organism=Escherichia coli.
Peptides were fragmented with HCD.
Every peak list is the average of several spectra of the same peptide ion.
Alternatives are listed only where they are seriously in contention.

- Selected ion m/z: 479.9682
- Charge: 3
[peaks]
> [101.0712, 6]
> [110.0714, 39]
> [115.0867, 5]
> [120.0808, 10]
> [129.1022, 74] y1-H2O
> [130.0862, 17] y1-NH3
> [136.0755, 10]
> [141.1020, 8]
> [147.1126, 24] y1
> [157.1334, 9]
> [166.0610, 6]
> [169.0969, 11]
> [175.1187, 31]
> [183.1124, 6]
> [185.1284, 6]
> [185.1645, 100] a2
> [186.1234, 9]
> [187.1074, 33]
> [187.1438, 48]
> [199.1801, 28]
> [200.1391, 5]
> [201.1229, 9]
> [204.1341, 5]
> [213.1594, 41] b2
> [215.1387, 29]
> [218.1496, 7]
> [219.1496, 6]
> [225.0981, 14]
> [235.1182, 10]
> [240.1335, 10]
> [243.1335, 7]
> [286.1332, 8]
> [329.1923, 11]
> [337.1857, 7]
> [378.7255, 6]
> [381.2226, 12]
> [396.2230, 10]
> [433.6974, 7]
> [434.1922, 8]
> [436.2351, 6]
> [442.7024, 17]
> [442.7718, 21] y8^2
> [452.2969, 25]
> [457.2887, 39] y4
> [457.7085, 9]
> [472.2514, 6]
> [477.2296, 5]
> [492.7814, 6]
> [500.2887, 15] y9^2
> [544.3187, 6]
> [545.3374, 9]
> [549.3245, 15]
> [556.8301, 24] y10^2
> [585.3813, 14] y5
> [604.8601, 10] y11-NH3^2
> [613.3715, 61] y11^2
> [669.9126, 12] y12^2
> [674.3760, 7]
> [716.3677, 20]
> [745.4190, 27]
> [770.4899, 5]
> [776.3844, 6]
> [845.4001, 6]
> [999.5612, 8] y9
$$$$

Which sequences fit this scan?
1) VLLIDNGKKPGRK, 99%

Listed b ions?
b2.

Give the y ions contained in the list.
y1, y4, y5, y8, y9, y10, y11 and y12.

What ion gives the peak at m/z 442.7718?
m/z 442.7718 is assigned as y8^2, that is, the last 8 residues (NGKKPGRK), charge 2+.

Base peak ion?
Ion a2 is the peak at m/z 185.1645: the first 2 residues (VL), charge 1+, minus CO.